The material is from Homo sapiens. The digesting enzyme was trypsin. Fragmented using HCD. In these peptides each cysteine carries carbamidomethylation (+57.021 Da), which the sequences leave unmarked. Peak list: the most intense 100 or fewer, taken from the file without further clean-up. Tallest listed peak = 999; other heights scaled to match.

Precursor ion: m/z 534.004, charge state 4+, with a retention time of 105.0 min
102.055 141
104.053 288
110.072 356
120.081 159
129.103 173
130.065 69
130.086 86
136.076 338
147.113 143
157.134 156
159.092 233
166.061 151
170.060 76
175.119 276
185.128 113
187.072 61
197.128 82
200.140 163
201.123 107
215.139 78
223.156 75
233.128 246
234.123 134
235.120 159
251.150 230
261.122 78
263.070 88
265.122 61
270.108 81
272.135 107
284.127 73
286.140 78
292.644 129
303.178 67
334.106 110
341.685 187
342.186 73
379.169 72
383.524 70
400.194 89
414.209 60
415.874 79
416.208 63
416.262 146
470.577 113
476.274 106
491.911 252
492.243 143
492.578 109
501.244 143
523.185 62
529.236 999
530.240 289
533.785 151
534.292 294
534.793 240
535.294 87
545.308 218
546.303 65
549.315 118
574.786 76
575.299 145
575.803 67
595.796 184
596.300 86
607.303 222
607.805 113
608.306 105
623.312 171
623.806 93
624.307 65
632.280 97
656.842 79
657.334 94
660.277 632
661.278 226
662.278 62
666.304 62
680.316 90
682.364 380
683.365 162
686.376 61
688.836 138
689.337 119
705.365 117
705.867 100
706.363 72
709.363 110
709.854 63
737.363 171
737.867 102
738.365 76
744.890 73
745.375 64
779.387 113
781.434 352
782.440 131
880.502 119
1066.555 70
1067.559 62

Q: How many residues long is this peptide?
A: Its length is 17 residues.

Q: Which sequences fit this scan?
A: DRQEMPYM(+15.99)DAVVHEIQR 99%

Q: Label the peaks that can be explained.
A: y1 at 175.119; y2 at 303.178; y3 at 416.262; y4 at 545.308; y5 at 682.364; y5++ at 341.685; y6 at 781.434; y7 at 880.502; y8++ at 476.274; y9 at 1066.555; y10++ at 607.303; y11++ at 688.836; y12++ at 737.363; y12+++ at 491.911; b2 at 272.135; b3 at 400.194; b4 at 529.236; b4++ at 265.122; b5 at 660.277; b6++ at 379.169; y11-NH3++ at 680.316; y12-CH4SO++ at 705.365; a4 at 501.244; a5 at 632.280; DA internal at 187.072; PY-CO internal at 233.128; PY internal at 261.122; M(+15.99)D internal at 263.070; DAV internal at 286.140; M(+15.99)DA internal at 334.106; RQE internal at 414.209; PYM(+15.99)D internal at 523.185; immonium E at 102.055; immonium M at 104.053; immonium H at 110.072; immonium Y at 136.076; y5++ M+1 at 342.186; y12+++ M+1 at 492.243; y12+++ M+2 at 492.578; b4 M+1 at 530.240; y10++ M+1 at 607.805; y10++ M+2 at 608.306; b5 M+1 at 661.278; b5 M+2 at 662.278; y5 M+1 at 683.365; y11++ M+1 at 689.337; y12-CH4SO++ M+1 at 705.867; y12-CH4SO++ M+2 at 706.363; y12++ M+1 at 737.867; y12++ M+2 at 738.365; y6 M+1 at 782.440; y9 M+1 at 1067.559

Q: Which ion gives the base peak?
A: The signal at m/z 529.236 is annotated b4: the first 4 residues (DRQE), charge 1+.